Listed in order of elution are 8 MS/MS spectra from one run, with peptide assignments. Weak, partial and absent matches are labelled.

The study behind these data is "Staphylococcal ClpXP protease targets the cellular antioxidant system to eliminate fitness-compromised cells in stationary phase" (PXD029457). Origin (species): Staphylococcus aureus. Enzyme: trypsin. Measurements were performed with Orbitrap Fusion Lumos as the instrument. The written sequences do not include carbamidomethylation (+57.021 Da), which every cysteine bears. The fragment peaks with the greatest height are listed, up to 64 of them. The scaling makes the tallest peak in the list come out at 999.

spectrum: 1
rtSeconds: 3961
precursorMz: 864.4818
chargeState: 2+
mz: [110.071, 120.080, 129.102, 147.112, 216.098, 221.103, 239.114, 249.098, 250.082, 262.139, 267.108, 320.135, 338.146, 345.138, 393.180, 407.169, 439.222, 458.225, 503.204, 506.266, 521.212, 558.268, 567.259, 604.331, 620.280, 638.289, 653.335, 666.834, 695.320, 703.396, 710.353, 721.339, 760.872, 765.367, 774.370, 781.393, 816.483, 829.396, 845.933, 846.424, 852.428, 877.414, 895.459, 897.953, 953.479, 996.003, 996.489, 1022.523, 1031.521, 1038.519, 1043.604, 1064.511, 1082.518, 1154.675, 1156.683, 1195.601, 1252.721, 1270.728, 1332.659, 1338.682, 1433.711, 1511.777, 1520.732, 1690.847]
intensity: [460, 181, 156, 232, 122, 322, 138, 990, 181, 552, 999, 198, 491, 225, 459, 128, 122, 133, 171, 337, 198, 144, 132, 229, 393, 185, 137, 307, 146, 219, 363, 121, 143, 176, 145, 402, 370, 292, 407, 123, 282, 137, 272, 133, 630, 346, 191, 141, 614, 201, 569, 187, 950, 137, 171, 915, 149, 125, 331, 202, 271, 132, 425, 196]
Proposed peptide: LSEQNINIIVTDK[+42.0106]AK
Probability correct: 0.90
Other candidates: none
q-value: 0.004
Explained peaks:
- y1-H2O, 129.102
- y1, 147.112
- b4, 458.225
- y5, 604.331
- y6, 703.396
- b7-H2O, 781.393
- y7, 816.483
- b8-NH3, 895.459
- y9, 1043.604
- y10, 1156.683
- y11-H2O, 1252.721
- y11, 1270.728

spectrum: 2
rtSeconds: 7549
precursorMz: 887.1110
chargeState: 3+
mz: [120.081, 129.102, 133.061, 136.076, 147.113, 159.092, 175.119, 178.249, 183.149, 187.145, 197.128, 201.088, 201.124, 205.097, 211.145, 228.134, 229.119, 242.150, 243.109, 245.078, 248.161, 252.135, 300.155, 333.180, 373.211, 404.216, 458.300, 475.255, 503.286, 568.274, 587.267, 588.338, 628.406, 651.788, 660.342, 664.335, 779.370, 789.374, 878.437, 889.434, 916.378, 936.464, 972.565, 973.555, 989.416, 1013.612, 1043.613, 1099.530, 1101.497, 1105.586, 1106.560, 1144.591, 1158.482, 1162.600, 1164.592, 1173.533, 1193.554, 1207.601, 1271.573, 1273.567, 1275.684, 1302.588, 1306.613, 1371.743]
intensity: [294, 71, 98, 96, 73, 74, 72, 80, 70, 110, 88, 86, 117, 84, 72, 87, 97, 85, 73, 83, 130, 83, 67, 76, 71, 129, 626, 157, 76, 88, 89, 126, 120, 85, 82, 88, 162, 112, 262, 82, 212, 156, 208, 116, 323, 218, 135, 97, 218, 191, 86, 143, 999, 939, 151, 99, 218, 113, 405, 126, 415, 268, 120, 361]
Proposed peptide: AGNPDIM[+15.9949]DNVDIIIGSTTDIIAAEGK
Probability correct: 0.90
Other candidates: none
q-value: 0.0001
Cleavage: one end was not made by the enzyme
Explained peaks:
- y1-H2O, 129.102
- y1, 147.113
- b3, 243.109
- y3, 333.180
- y4, 404.216
- y5, 475.255
- b6, 568.274
- y6, 588.338
- y11, 1105.586
- y12-H2O, 1144.591
- b11, 1158.482
- y12, 1162.600
- b12, 1271.573
- y13, 1275.684
- y14-NH3, 1371.743

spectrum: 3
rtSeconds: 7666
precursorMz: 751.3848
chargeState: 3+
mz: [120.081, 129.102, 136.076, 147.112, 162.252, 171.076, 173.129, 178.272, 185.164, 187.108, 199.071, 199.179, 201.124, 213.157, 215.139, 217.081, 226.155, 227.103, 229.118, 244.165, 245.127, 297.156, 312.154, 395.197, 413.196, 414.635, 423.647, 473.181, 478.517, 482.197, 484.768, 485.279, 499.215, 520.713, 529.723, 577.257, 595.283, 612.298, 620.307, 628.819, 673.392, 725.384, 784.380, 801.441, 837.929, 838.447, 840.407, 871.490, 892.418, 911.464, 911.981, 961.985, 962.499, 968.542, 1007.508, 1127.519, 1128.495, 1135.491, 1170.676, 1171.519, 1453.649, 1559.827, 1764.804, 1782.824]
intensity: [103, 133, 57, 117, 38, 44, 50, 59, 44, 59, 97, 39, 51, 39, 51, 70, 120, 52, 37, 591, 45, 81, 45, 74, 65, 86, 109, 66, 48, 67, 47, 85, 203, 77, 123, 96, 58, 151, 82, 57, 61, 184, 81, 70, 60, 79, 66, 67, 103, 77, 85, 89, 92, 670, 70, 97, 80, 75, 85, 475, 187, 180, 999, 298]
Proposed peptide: ESLTFDDVLLIPAQSDILPK and a calcium ion in place of two protons (+37.947 Da), position not fixed by the fragments
Probability correct: 0.90
Other candidates: none
Explained peaks:
- imm. F, 120.081
- y1-H2O, 129.102
- y1, 147.112
- internal SL-CO, 173.129
- b2-H2O, 199.071
- internal SL, 201.124
- internal LT, 215.139
- b2, 217.081
- y2-H2O, 226.155
- internal DI, 229.118
- y2, 244.165
- internal PAQ, 297.156
- b3-H2O, 312.154
- b4-H2O, 413.196
- y9²⁺, 484.768
- internal PAQSD, 499.215
- internal PAQSDI, 612.298
- y15²⁺, 837.929
- y8, 871.490
- y16²⁺, 911.464
- y17²⁺, 961.985
- y9, 968.542
- b10, 1171.519
- y14, 1559.827
- b16-H2O, 1764.804
- b16, 1782.824

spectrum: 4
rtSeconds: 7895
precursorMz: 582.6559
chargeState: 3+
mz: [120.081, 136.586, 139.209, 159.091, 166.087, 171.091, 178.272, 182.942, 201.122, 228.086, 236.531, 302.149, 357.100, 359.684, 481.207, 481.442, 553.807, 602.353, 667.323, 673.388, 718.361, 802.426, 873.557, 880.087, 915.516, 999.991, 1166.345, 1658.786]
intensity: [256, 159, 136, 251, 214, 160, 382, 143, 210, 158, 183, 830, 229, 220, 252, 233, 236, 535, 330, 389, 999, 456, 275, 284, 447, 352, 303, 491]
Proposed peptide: PYMALAAILEAGLDGIK
Probability correct: 0.90
Other candidates: none
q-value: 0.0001
Cleavage: one end was not made by the enzyme
Explained peaks:
- y6, 602.353
- y7, 673.388
- b7, 718.361
- y8, 802.426
- y9, 915.516

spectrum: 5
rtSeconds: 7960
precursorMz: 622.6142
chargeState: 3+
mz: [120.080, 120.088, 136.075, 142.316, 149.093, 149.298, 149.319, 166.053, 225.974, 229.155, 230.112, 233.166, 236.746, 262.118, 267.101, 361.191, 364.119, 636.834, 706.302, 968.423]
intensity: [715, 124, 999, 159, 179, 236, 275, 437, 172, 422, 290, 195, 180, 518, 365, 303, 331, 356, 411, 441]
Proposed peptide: FNVSEEVYEIFQNTM[+15.9949]
Probability correct: 0.90
Other candidates: none
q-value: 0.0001
Cleavage: one end was not made by the enzyme
Explained peaks:
- imm. F, 120.080
- imm. Y, 136.075
- y1, 166.053
- b2, 262.118
- y2, 267.101
- b3, 361.191
- y3-NH3, 364.119
- b6, 706.302
- b8, 968.423

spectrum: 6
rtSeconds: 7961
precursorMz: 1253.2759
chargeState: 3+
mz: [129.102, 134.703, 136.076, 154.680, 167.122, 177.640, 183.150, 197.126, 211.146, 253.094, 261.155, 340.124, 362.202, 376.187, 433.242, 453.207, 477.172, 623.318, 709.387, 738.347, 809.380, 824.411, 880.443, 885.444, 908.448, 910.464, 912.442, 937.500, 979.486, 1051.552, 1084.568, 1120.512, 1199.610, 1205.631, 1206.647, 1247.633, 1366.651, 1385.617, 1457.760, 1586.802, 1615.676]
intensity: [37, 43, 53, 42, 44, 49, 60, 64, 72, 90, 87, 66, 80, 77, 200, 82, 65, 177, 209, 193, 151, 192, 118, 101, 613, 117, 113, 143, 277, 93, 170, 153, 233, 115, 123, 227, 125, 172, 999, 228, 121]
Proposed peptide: HDSIGIDAVAM[+15.9949]CVN[+0.9840]DILTTGAEPLYFLDYIATNK
Probability correct: 0.65
Other candidates: HDSIGIDAVAM[+15.9949]CVNDILTTGAEPLYFLDYIATNK via the M+1 peak (confidence 0.25)
Explained peaks under the best match:
- y1-H2O, 129.102
- imm. Y, 136.076
- internal PL-CO, 183.150
- internal PL, 211.146
- b2, 253.094
- y2, 261.155
- b3, 340.124
- y3, 362.202
- internal FLD, 376.187
- y4, 433.242
- b4, 453.207
- b6, 623.318
- y6, 709.387
- b7, 738.347
- b8, 809.380
- y7, 824.411
- b9, 908.448
- y8, 937.500
- b10, 979.486
- y9, 1084.568
- y10, 1247.633
- b13, 1385.617
- y12, 1457.760
- y13, 1586.802
- b15, 1615.676

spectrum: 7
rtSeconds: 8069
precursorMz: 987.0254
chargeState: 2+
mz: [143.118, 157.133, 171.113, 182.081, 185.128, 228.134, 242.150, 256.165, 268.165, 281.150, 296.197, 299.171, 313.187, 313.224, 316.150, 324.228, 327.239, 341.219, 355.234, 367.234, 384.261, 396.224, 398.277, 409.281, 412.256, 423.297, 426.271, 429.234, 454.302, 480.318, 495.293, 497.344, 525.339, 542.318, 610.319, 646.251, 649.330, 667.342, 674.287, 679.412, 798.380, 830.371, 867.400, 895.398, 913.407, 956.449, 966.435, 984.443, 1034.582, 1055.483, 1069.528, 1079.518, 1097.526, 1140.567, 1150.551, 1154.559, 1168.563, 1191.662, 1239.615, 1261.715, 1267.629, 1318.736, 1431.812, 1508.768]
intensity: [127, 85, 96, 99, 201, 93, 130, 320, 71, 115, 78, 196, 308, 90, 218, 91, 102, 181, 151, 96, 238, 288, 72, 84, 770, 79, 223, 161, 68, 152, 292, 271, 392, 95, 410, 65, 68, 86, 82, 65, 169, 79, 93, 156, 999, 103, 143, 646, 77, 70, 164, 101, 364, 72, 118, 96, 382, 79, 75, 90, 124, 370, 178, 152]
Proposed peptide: AIAVGIPGIQVDGMDALAVY
Probability correct: 0.99
Other candidates: none
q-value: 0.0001
Cleavage: one end was not made by the enzyme
Explained peaks:
- a2, 157.133
- y1, 182.081
- b2, 185.128
- internal AVG, 228.134
- b3, 256.165
- internal GIP, 268.165
- y2, 281.150
- internal GIQ, 299.171
- a4, 327.239
- internal IQV, 341.219
- b4, 355.234
- internal VGIP, 367.234
- a5, 384.261
- internal PGIQ, 396.224
- b5, 412.256
- internal PGIQV, 495.293
- a6, 497.344
- b6, 525.339
- internal PGIQVD, 610.319
- b8, 679.412
- b13, 1191.662
- b16, 1508.768

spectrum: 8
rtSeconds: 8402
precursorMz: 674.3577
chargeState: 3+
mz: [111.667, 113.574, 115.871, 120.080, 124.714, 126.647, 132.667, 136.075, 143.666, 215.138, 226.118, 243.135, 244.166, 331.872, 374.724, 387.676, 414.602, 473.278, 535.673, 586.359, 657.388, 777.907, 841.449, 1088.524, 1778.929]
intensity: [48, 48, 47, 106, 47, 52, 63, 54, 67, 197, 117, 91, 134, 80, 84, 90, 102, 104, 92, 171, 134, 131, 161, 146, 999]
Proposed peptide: LEPQDIAEAVLYALTQPK plus a sodium ion in place of a proton (+21.982 Da), site not determined
Probability correct: 0.40
Other candidates: something else (confidence 0.60)
Explained peaks:
- imm. Y, 136.075
- a2, 215.138
- internal PQ, 226.118
- b2, 243.135
- y2, 244.166
- y4, 473.278
- y5, 586.359
- y6, 657.388
- y15²⁺, 841.449
- b10, 1088.524
- y16, 1778.929